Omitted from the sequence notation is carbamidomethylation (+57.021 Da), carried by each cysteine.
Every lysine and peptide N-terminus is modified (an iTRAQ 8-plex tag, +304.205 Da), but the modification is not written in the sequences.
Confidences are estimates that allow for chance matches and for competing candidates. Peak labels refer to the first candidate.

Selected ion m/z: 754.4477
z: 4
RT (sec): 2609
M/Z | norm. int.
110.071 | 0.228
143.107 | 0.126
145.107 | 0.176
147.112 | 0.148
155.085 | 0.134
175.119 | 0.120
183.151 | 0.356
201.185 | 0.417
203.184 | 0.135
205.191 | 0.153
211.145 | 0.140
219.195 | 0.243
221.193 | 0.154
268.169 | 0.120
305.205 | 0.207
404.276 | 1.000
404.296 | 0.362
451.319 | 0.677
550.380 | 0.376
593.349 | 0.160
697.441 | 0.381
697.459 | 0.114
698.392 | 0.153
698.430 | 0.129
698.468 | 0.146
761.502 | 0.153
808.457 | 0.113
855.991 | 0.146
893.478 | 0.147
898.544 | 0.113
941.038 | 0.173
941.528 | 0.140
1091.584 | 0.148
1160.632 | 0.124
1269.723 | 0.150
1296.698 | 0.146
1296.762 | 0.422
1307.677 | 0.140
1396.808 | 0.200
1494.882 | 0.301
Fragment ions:
| m/z | ion |
|---|---|
| 110.07 | imm. H |
| 268.17 | int. LGP |
| 404.28 | b1 |
| 451.32 | y1 |
| 550.38 | y2 |
| 697.46 | y3 |
| 761.50 | b4 |
| 855.99 | b13²⁺ |
| 898.54 | b5 |
| 941.04 | b15²⁺ |
| 1296.76 | b9 |
| 1494.88 | b11 |
Likeliest peptide: VPFIHVGNQVVSELGPIVQFVK (confidence 90%)
Mass error: +1.3 ppm
Share of listed intensity explained: 43%
Backbone bonds with an ion: 10 of 21
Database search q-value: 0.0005
Measured neutral mass: 3013.762 Da

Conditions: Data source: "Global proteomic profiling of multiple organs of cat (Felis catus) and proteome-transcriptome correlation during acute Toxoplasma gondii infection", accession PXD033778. Species sampled: Felis catus. Conditions of this sample: time: 7 days post-infection. Proteolysis: trypsin. The instrument used was TripleTOF 5600.